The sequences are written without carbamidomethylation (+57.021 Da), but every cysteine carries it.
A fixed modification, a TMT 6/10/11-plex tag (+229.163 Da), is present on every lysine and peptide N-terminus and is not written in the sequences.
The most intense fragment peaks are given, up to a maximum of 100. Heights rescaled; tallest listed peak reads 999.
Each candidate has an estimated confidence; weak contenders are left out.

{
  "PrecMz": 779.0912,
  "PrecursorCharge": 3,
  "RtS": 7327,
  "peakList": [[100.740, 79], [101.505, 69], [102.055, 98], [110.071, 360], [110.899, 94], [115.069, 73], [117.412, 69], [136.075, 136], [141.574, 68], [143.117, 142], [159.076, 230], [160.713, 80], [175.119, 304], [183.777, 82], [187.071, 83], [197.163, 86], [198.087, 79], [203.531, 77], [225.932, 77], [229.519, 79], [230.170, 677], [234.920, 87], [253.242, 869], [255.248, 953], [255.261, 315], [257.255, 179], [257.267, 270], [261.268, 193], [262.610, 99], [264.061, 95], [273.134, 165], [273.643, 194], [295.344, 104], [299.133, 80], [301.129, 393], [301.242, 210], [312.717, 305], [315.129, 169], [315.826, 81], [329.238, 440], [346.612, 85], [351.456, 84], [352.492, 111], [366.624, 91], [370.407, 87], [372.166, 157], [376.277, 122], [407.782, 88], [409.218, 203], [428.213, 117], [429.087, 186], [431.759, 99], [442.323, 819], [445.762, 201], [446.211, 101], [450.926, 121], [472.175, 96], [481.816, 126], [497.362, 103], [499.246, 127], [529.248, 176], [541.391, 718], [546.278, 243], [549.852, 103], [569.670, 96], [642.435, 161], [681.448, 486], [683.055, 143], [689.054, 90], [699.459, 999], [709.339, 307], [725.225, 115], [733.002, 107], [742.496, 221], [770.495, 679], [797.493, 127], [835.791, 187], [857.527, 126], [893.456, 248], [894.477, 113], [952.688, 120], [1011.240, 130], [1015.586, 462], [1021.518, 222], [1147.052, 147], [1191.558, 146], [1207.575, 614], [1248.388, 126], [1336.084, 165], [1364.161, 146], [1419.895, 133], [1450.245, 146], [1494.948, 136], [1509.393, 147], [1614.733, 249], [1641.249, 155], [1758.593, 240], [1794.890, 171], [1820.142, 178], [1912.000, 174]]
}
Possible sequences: {"VLVTGASTGIGEQIAYHYAR": "confident, 99%"}
PTMs: only the fixed ones
Mass error: -0.7 ppm
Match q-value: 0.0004
From protein: Hydroxysteroid (11-beta) dehydrogenase 1-like a (A0A3Q2EB23)
Residues: 36-55
Neutral mass: 2334.252 Da
Stretches of unproven order: T8-G9, G11-E12, I14-A15, Y18-A19
What each peak is: 102.055 is Imm-E, 110.071 is Imm-H, 115.069 is y2-17^2, 136.075 is Imm-Y, 159.076 is internal TG, 175.119 is y1, 187.071 is internal GE, 230.170 is whole tag, 273.134 is internal YH-28, 273.643 is y4^2, 301.129 is internal YH, 301.242 is a1, 315.129 is internal GEQ, 329.238 is b1, 372.166 is internal AYH, 409.218 is y3, 428.213 is internal IGEQ, 442.323 is b2, 529.248 is y4-17, 541.391 is b3, 546.278 is y4, 642.435 is b4, 681.448 is b5-18, 699.459 is b5, 709.339 is y5, 742.496 is a6, 770.495 is b6, 857.527 is b7, 893.456 is y7, 1015.586 is b9, 1021.518 is y8, 1207.575 is y10, 1794.890 is y17

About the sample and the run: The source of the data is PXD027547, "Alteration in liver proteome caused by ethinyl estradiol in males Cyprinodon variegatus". This one is from Cyprinodon variegatus. Proteolysis: trypsin. Instrument: LTQ Orbitrap Elite.